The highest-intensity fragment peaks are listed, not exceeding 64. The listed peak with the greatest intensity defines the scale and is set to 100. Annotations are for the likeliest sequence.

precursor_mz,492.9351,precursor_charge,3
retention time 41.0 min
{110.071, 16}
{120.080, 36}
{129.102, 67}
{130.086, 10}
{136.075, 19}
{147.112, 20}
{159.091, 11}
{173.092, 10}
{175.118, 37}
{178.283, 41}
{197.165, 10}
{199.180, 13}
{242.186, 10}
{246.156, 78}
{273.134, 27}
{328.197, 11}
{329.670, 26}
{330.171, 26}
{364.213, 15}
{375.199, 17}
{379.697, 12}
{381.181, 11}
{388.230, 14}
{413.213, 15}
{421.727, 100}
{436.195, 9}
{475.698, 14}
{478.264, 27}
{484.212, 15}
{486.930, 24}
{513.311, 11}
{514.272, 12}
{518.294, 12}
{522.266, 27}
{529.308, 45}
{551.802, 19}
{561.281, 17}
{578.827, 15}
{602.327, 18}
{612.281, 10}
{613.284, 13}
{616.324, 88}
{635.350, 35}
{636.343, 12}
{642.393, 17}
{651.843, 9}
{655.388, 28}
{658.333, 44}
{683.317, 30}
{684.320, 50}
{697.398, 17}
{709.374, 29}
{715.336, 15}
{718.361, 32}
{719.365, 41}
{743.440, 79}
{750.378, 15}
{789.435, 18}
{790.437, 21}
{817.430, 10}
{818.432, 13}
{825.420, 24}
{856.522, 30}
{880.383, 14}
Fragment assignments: [(120.080, "immonium F"), (175.118, "y1"), (246.156, "y2"), (364.213, "b6 2+"), (375.199, "y3"), (413.213, "b7-NH3 2+"), (421.727, "b7 2+"), (478.264, "b8 2+"), (486.930, "p-H2O 3+"), (522.266, "y4"), (551.802, "b9 2+"), (616.324, "b10 2+"), (635.350, "y5"), (651.843, "b11 2+"), (750.378, "y6"), (825.420, "b7-NH3")]
Interpretation: RRLTAEDLFEAR, 99%
Mods: none
Chemical formula: C63H105N21O20
Mass error: -0.7 ppm
Explained intensity: 35%
Bonds covered: 6 of 11
Protein match: Plectin (PLEC, Q15149)
Protein positions: 3782-3793
Organism: Homo sapiens
Precursor neutral mass: 1475.783 Da
Order not shown by the fragments: R1-E6

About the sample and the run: This one is from Homo sapiens. Conditions of this sample: strain: U2OS; material: cells; genotype: overexpression of TMEM55B-GFP; extract: GFP immunoprecipitation, gel bands. Digest: trypsin. Note that the data were acquired on Orbitrap Fusion Lumos with HCD fragmentation.